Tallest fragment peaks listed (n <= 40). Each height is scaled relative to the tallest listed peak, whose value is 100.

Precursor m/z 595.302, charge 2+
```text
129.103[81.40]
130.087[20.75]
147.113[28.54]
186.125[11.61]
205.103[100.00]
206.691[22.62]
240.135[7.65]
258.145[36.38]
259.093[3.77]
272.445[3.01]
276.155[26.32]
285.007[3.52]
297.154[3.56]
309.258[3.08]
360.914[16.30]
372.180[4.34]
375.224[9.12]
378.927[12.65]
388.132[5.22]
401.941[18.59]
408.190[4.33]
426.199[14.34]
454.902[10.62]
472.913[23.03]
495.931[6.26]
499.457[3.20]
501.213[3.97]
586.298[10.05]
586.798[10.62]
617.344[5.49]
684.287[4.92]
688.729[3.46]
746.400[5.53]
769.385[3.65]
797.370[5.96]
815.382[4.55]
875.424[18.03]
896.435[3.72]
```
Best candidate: EGKEEELVEK
Conf.: 0.99
PTMs: none; Intensity explained: 53%; Backbone bonds with an ion: 6 of 9; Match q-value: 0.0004; Protein match: Phosphoenolpyruvate synthase (ppsA, P42850); Protein positions: 558-567; Measured neutral mass: 1188.589 Da; Order not fixed by the main ion series: E1-K3, E6-L7
Peak identities: 129.103 y(1)-H2O; 130.087 y(1)-NH3; 147.113 y(1); 258.145 y(2)-H2O; 276.155 y(2); 297.154 b(3)-H2O; 375.224 y(3); 388.132 EEE internal; 408.190 b(7) 2+; 426.199 b(4)-H2O; 586.298 prec-H2O 2+; 586.798 prec-NH3 2+; 617.344 y(5); 684.287 b(6)-H2O; 746.400 y(6); 797.370 b(7)-H2O; 815.382 b(7); 875.424 y(7); 896.435 b(8)-H2O

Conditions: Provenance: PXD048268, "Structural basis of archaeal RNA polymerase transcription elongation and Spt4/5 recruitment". Taxon: Pyrococcus furiosus. His-tag pulldown on MagneHis beads from lysed cells, acetone precipitation, SDS-PAGE with 23 gel slices, in-gel trypsin digestion, C18 nanoLC, Q Exactive HF DDA Top30; Mascot-merged results per lane. The sample: strain: HisOnly; material: His-tag affinity eluate from cell lysate; genotype: plasmid expressing 6xHis-tag only; treatment: pulldown bait: His-tag only (control); time: 12 hours growth; medium: half-strength SME with yeast extract, peptone, pyruvate; setting: 95 °C, anaerobic. enzyme=trypsin. These spectra were measured on Q Exactive HF.